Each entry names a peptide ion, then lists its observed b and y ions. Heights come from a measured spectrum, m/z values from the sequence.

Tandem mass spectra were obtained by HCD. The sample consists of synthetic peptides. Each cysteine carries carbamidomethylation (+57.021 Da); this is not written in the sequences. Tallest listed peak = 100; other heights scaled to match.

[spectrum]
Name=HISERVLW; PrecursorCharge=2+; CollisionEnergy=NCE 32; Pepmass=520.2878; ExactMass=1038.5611
 ProductMz norm. int.        ion
   205.097          5         y1
   251.150         30         b2
   312.167          4       b5++
   318.181          2         y2
   361.701          6       b6++
   418.243         11       b7++
   573.351          4         y4
   702.393          4         y5
   722.394          2         b6
   789.425        100         y6
   835.478          4         b7
   902.509         49         y7

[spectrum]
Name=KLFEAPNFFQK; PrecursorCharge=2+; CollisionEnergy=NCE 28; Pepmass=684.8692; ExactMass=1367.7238
 ProductMz norm. int.        ion
   147.113         16         y1
   242.186         25         b2
   275.171         19         y2
   389.255         14         b3
   400.719          3       b7++
   422.240         19         y3
   474.253          5       b8++
   518.297         11         b4
   547.787          3       b9++
   564.280          3       y9++
   569.308          9         y4
   589.334         28         b5
   683.351          4         y5
   686.387          1         b6
   780.404         86         y6
   800.430         15         b7
   851.441         54         y7
   947.499         23         b8
   980.484         35         y8
  1094.567         22         b9
  1127.552        100         y9
  1222.625         11        b10
  1240.636         42        y10

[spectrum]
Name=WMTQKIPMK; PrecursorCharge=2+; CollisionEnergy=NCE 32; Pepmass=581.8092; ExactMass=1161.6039
 ProductMz norm. int.        ion
   147.113         36         y1
   278.153         14         y2
   318.127         18         b2
   375.206        100         y3
   419.175          6         b3
   423.249          9       y7++
   443.236          3       b7++
   488.290         18         y4
   488.770         10       y8++
   547.233          4         b4
   616.385          9         y5
   675.328          5         b5
   744.444          8         y6
   788.412         15         b6
   845.491         57         y7
   885.465          2         b7
   976.532         16         y8
  1016.506          3         b8

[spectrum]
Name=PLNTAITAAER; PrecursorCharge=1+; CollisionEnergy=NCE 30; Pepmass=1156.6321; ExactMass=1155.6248
 ProductMz norm. int.        ion
   175.119        100         y1
   325.187         46         b3
   375.199         21         y3
   426.235         32         b4
   446.236         16         y4
   497.272         88         b5
   547.283         22         y5
   610.356         65         b6
   660.367         12         y6
   711.404         24         b7
   731.405         16         y7
   782.441         30         b8
   853.478         24         b9
   982.520         34        b10

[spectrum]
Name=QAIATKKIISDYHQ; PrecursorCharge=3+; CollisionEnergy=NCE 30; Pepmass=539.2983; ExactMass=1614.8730
 ProductMz norm. int.        ion
   147.076        100         y1
   200.103         31         b2
   284.135         40         y2
   313.187         14         b3
   371.235          5       b7++
   381.674          5       y6++
   384.224          2         b4
   447.199         55         y3
   485.272         12         b5
   502.264         19       y8++
   562.226         17         y4
   566.311         12       y9++
   616.835         24      y10++
   649.258         98         y5
   652.354         62      y11++
   708.896         60      y12++
   735.409         17      b13++
   741.462          5         b7
   744.414         24      y13++
   762.342         74         y6
   875.426         36         y7
  1003.521         12         y8

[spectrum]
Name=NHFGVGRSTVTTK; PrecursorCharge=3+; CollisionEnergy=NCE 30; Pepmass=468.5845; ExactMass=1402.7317
 ProductMz norm. int.        ion
   147.113         27         y1
   248.160         17         y2
   252.109         58         b2
   349.208          8         y3
   399.178         10         b3
   425.243          4       y8++
   456.199          3         b4
   474.777          2       y9++
   478.738          9       b9++
   503.288         41      y10++
   528.273          6      b10++
   555.267          2         b5
   576.822        100      y11++
   578.797          8      b11++
   612.289          4         b6
   629.320          1      b12++
   636.356          3         y6
   645.352          5      y12++
   849.479          1         y8

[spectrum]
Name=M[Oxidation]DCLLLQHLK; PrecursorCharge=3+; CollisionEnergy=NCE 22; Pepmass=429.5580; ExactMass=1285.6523
 ProductMz norm. int.        ion
   147.113         21         y1
   199.132          5       y3++
   260.197         23         y2
   263.070         17         b2
   263.161         14       y4++
   319.703        100       y5++
   376.245         49       y6++
   397.256         36         y3
   423.100         27         b3
   432.787         37       y7++
   512.802         50       y8++
   514.239         11       b8++
   525.314         67         y4
   536.184         51         b4
   570.316         55       y9++
   638.398         72         y5
   649.268         28         b5
   751.482         13         y6
   762.352          2         b6
   864.567          3         y7
   890.411          1         b7

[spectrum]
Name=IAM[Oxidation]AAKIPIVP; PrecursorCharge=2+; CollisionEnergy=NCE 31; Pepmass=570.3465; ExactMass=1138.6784
 ProductMz norm. int.        ion
   116.071        100         y1
   185.128          8         b2
   215.139         19         y2
   332.164          6         b3
   406.739         22       b8++
   474.238         12         b5
   602.333          9         b6
   715.417         31         b7
   812.470         10         b8
   925.554         27         b9
  1024.622         17        b10